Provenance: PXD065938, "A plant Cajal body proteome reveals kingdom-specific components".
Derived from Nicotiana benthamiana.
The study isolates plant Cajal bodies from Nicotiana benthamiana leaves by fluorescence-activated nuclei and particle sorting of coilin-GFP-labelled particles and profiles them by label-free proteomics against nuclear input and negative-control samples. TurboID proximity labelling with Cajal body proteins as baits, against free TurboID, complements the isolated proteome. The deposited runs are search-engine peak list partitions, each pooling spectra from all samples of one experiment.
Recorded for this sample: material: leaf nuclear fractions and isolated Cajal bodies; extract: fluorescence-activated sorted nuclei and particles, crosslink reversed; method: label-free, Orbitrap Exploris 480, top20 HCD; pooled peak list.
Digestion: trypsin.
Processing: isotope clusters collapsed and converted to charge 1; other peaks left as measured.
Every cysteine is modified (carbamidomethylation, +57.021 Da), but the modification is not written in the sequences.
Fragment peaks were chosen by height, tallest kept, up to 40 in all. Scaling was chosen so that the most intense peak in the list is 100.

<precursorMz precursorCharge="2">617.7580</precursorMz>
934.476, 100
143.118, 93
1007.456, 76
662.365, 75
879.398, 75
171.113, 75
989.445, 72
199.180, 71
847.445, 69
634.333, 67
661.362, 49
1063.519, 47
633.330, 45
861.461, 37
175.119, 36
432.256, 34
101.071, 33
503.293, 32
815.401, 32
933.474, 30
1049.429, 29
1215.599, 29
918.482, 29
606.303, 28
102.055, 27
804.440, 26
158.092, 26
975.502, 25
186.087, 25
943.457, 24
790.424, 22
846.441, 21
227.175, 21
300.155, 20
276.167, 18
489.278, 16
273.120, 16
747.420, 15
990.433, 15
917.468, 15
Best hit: NASNQDDWER [90%]
PTMs: none
Error: +0.3 ppm
Share of listed intensity explained: 12%
Bonds covered: 3 of 9
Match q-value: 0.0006
Precursor neutral mass: 1233.501 Da
Order not fixed by the main ion series: N1-A2, N4-E9
Annotated peaks:
934.476, 100 "none"
143.118, 93 "none"
1007.456, 76 "none"
662.365, 75 "none"
879.398, 75 "none"
171.113, 75 "none"
989.445, 72 "none"
199.180, 71 "none"
847.445, 69 "none"
634.333, 67 "none"
661.362, 49 "none"
1063.519, 47 "none"
633.330, 45 "none"
861.461, 37 "none"
175.119, 36 "y1"
432.256, 34 "none"
101.071, 33 "immonium Q"
503.293, 32 "none"
815.401, 32 "none"
933.474, 30 "none"
1049.429, 29 "y8"
1215.599, 29 "none"
918.482, 29 "none"
606.303, 28 "none"
102.055, 27 "immonium E"
804.440, 26 "none"
158.092, 26 "a2"
975.502, 25 "none"
186.087, 25 "b2"
943.457, 24 "none"
790.424, 22 "none"
846.441, 21 "none"
227.175, 21 "none"
300.155, 20 "none"
276.167, 18 "none"
489.278, 16 "none"
273.120, 16 "b3"
747.420, 15 "none"
990.433, 15 "none"
917.468, 15 "none"